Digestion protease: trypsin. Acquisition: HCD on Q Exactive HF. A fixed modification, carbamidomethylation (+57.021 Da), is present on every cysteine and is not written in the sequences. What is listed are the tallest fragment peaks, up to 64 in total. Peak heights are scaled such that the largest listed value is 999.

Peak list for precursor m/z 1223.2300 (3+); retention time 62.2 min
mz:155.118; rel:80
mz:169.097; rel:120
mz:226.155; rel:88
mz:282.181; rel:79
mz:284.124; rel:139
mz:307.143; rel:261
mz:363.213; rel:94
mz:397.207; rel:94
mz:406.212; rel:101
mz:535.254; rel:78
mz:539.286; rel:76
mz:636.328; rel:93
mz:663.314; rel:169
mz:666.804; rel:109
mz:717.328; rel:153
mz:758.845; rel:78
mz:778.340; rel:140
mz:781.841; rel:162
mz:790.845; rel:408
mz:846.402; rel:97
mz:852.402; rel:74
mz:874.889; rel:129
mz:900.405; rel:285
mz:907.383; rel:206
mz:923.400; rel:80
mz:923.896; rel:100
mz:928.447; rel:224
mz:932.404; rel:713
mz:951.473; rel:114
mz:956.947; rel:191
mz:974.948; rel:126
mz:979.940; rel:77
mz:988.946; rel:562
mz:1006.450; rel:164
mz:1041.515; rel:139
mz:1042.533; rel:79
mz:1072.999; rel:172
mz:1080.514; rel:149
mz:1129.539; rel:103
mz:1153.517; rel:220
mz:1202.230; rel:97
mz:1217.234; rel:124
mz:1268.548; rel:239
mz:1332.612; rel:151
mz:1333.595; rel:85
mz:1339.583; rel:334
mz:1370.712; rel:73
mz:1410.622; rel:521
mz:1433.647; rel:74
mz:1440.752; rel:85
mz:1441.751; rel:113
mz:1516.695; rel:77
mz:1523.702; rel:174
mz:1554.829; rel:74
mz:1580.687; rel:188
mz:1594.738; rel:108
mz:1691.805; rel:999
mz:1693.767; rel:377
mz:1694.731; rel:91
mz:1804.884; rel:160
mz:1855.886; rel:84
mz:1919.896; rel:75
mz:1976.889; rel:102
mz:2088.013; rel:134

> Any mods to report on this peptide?
Yes, this peptide has an acetaldehyde adduct on the N-terminus and oxidation on M13.

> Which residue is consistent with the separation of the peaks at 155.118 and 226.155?
The match is alanine (A): gap 71.037, residue mass 71.037.

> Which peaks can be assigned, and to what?
307.143 -> y2, 406.212 -> y3, 535.254 -> y4, 663.314 -> y5, 778.340 -> y6, 907.383 -> y7, 1006.450 -> y8, 1153.517 -> y9, 1268.548 -> y10, 1339.583 -> y11, 1410.622 -> y12, 1523.702 -> y13, 1594.738 -> y14, 1691.805 -> y15, 846.402 -> y15²⁺, 1804.884 -> y16, 1919.896 -> y17, 2088.013 -> y19, 155.118 -> b1, 226.155 -> b2, 363.213 -> b3, 636.328 -> b5, 852.402 -> b7, 951.473 -> b8, 1080.514 -> b9, 1332.612 -> b11, 666.804 -> b11²⁺, 1433.647 -> b12, 717.328 -> b12²⁺, 1580.687 -> b13, 790.845 -> b13²⁺, 874.889 -> b15²⁺, 932.404 -> b16²⁺, 1976.889 -> b17, 988.946 -> b17²⁺, 1072.999 -> b19²⁺, 1129.539 -> b20²⁺, 1516.695 -> b13-CH4SO, 781.841 -> b13-H2O²⁺, 923.400 -> b16-H2O²⁺, 923.896 -> b16-NH3²⁺, 979.940 -> b17-H2O²⁺, 1217.234 -> precursor-H2O³⁺, 169.097 -> int(PA), 282.181 -> int(LPA), 284.124 -> int(PAD), 397.207 -> int(PADL), 539.286 -> int(PAIAAD)

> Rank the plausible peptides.
(+26)-KAHCLSEVEHDTM(ox)PADLPAIAADFVEDQEVCK [90%]

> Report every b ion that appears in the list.
b1, b2, b3, b5, b7, b8, b9, b11, b12, b13, b15, b16, b17, b19 and b20.

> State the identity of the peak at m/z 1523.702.
The m/z 1523.702 peak is y13, meaning the last 13 residues (IAADFVEDQEVCK), charge 1+.

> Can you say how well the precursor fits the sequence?
Calculated m/z: 1223.2286; error: +1.1 ppm.

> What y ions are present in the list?
y2, y3, y4, y5, y6, y7, y8, y9, y10, y11, y12, y13, y14, y15, y16, y17 and y19.